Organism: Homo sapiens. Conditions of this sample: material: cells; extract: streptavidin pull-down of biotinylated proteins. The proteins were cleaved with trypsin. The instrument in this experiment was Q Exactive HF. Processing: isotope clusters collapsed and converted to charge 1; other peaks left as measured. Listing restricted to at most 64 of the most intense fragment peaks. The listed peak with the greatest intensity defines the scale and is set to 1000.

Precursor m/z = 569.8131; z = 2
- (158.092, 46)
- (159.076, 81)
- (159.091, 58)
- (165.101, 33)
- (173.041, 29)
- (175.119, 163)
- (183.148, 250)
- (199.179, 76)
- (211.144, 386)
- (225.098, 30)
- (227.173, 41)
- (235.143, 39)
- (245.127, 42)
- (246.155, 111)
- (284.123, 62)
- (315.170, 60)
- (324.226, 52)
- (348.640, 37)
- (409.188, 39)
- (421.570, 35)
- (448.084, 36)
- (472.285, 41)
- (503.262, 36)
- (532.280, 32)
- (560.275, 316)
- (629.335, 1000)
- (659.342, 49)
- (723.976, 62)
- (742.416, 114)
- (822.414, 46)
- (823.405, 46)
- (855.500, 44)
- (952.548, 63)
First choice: GEPLLPAGTQR
Chance of being right: 0.99
PTMs: none; Formula: C49H83N15O16; Explained intensity: 70%; Bonds covered: 6 of 10; Source protein: Putative GTP-binding protein 6 (GTPBP6, O43824); Protein positions: 87-97; Species: Homo sapiens; Residues the ladder does not order: G1-E2, A7-Q10
Explained peaks:
| m/z | ion |
|---|---|
| 158.092 | y_1-NH3 |
| 159.076 | a_2 |
| 175.119 | y_1 |
| 183.148 | PL-CO internal |
| 199.179 | LL-CO internal |
| 211.144 | PL internal |
| 227.173 | LL internal |
| 284.123 | b_3 |
| 315.170 | y_6++ |
| 324.226 | PLL internal |
| 532.280 | y_5 |
| 629.335 | y_6 |
| 742.416 | y_7 |
| 855.500 | y_8 |
| 952.548 | y_9 |